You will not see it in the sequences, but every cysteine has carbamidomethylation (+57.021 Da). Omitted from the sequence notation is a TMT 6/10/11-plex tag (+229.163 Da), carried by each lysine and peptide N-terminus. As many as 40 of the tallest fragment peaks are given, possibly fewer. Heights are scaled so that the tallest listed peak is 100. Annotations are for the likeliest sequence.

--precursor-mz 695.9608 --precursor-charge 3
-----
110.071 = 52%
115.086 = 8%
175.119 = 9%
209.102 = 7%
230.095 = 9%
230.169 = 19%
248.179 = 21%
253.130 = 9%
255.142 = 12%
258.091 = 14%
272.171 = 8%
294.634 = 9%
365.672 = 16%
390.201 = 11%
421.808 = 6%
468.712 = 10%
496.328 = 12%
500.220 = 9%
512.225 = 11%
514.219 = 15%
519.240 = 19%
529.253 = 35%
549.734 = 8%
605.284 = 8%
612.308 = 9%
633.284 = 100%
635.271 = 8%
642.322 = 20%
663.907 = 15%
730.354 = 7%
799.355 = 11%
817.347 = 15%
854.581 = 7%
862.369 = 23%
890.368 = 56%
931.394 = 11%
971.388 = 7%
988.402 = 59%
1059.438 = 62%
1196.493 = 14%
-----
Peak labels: 175.12 [y1], 272.17 [y2], 529.25 [y4], 817.35 [y6], 931.39 [y7], 988.40 [y8], 1059.44 [y9], 1196.49 [y10], 390.20 [b1], 519.24 [b2], 633.28 [b3], 890.37 [b5], 514.22 [b6++], 549.73 [b7++], 635.27 [b9++], 255.14 [y2-NH3], 512.23 [y4-NH3], 971.39 [y8-NH3], 605.28 [a3], 862.37 [a5], 209.10 [internal HA], 230.10 [internal PC-CO], 258.09 [internal PC], 110.07 [imm H], 230.17 [cleaved tag]
Sequence: CENPCHAGNCQPCPR
Match probability: 99%
PTMs: only the fixed ones
Formula: C78[13C]4H129N28[15N]O27S4
Mass error: +0.3 ppm
Bond coverage: 11 of 14
Source protein: Nuclear transcription factor, X-box binding-like 1 (Nfxl1, E9Q8I7)
Precursor neutral mass: 2084.861 Da
Order not shown by the fragments: P4-C5, C10-Q11, P12-C13

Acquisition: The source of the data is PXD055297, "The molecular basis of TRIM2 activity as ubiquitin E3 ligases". Organisms in this study: Homo sapiens and Mus musculus. Sample conditions: method: TMT isobaric labelling, high pH reversed-phase fractionation, nanoLC-MS/MS DDA; fraction: fraction 3. Proteins were digested with trypsin. Fragmentation was done with HCD.